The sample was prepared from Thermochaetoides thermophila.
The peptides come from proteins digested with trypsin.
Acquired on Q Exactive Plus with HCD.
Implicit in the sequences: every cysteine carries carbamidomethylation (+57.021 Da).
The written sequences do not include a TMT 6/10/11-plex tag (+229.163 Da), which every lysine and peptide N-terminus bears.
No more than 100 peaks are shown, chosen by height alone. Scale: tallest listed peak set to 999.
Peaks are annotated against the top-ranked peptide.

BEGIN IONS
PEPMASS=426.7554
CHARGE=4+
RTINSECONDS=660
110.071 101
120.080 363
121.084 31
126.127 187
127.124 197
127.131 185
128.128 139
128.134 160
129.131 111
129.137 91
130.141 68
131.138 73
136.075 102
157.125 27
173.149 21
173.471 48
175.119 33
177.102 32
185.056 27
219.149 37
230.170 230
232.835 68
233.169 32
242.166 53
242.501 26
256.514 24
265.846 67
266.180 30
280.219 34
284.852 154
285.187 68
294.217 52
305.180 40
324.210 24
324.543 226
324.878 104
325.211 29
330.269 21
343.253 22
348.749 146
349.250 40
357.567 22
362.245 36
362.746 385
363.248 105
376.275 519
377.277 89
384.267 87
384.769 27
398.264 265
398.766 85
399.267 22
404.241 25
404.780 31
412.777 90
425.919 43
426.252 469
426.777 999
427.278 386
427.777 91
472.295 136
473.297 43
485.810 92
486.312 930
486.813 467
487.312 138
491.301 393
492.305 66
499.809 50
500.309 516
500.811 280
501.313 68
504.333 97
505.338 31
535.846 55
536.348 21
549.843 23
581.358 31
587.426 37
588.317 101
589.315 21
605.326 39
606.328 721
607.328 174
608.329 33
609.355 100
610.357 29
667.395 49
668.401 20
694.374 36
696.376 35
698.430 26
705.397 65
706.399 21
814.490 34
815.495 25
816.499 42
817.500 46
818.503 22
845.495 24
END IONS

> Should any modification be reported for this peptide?
Yes, it bears deamidation on N7.

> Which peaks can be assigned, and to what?
mz,ion
376.275,y1
491.301,y2
606.328,y3
705.397,y4
587.426,b1
294.217,b1²⁺
362.746,b2²⁺
242.166,b2³⁺
398.264,b3²⁺
265.846,b3³⁺
284.852,b4³⁺
500.309,b5²⁺
549.843,b6²⁺
588.317,y3-H2O
110.071,Imm-H
120.080,Imm-F
230.170,cleaved tag
126.127,tag reporter
127.124,tag reporter
127.131,tag reporter
128.128,tag reporter
128.134,tag reporter
129.131,tag reporter
129.137,tag reporter
130.141,tag reporter
131.138,tag reporter
121.084,Imm-F isotope
242.501,b2³⁺ isotope
266.180,b3³⁺ isotope
285.187,b4³⁺ isotope
363.248,b2²⁺ isotope
377.277,y1 isotope
398.766,b3²⁺ isotope
399.267,b3²⁺ 2nd isotope
492.305,y2 isotope
500.811,b5²⁺ isotope
501.313,b5²⁺ 2nd isotope
589.315,y3-H2O isotope
607.328,y3 isotope
608.329,y3 2nd isotope
706.399,y4 isotope

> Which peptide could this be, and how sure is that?
KHAGFVN[Deamidated]DK
How sure: almost certain, 99%

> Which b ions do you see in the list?
b1, b2, b3, b4, b5 and b6.

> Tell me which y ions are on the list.
y1, y2, y3 and y4.

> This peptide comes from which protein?
Putative 60S ribosomal protein (CTHT_0070250, G0SHJ6, Chaetomium thermophilum), residues 42 to 50.